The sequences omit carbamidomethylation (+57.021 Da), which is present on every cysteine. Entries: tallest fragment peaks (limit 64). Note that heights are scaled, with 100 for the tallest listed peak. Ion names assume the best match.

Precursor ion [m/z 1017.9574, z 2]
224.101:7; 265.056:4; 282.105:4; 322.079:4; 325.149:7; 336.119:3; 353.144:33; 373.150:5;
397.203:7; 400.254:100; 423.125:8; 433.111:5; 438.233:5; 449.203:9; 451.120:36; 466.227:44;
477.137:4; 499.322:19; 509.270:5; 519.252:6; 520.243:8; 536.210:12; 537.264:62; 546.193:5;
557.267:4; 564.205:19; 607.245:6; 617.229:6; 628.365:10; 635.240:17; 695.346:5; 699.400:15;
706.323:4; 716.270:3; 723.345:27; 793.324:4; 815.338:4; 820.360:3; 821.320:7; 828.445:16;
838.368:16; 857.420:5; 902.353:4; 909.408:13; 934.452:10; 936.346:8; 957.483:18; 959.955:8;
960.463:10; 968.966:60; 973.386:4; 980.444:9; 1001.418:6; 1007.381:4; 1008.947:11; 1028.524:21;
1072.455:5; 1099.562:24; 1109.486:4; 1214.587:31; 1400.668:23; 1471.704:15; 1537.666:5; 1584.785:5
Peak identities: {"224.10": "b3-H3PO4", "265.06": "b2", "322.08": "b3", "353.14": "b4-H3PO4", "373.15": "int. AWD", "400.25": "y4", "423.13": "a4", "433.11": "b4-H2O", "451.12": "b4", "466.23": "b5-H3PO4", "499.32": "y5", "536.21": "a5", "537.26": "b6-H3PO4", "546.19": "b5-H2O", "564.21": "b5", "607.25": "a6", "617.23": "b6-H2O", "628.37": "y6", "635.24": "b6", "699.40": "y7", "723.35": "b7-H3PO4", "793.32": "a7", "821.32": "b7", "828.45": "y8", "838.37": "b8-H3PO4", "857.42": "y16++", "909.41": "b9-H3PO4", "934.45": "y18++", "936.35": "b8", "957.48": "y9", "968.97": "prec-H3PO4++", "980.44": "b10-H3PO4", "1007.38": "b9", "1008.95": "prec-H2O++", "1028.52": "y10", "1099.56": "y11", "1109.49": "b11-H3PO4", "1214.59": "y12", "1400.67": "y13", "1471.70": "y14", "1537.67": "b15-H3PO4", "1584.79": "y15"}
Sequences that fit:
  S[+79.9663]PGELAWDAAEEAEVPGVK (99%)
Calculated mass: 2033.8983 Da; Precursor mass error: +0.9 ppm; Intensity explained: 87%; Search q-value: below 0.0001; Protein match: Chloride intracellular channel protein 6 (CLIC6, Q96NY7); Precursor neutral mass: 2033.900 Da; Residues whose order the peaks leave open: P16-K19

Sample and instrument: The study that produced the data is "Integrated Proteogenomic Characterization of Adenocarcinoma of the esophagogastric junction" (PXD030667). The sample originates from Homo sapiens. Digestion: trypsin. MS instrument: autoflex.